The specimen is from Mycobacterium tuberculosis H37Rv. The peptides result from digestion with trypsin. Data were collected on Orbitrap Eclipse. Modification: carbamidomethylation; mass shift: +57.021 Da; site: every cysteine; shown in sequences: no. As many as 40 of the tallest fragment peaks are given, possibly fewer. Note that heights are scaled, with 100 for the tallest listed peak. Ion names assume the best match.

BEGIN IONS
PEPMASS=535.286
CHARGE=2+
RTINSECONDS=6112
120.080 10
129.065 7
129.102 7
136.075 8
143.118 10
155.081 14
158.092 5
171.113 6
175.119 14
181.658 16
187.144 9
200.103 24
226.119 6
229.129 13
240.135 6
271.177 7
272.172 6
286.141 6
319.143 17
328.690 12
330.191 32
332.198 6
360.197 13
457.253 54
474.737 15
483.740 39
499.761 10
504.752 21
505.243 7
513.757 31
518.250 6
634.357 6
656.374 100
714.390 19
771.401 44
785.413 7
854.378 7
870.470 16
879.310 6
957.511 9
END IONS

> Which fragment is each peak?
y1+ +R at 175.119; y2+ +P at 272.172; y6+ at 656.374; y6++ at 328.690; y7+ +D at 771.401; y8+ +V at 870.470; b2+ +GA at 129.065; b3+ +A at 200.103; y1-NH3+ at 158.092; int(AVD) at 286.141

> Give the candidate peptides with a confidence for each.
  GAAVDPSSLPR	confident

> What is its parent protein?
Multidrug resistance protein B homolog (emrB, P9WG89), residues 478 to 488.

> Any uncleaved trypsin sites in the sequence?
There are none.

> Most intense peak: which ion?
m/z 656.374 = y6+; the last 6 residues (PSSLPR), charge 1+.

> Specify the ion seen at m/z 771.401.
m/z 771.401 is y7+: the last 7 residues (DPSSLPR), charge 1+.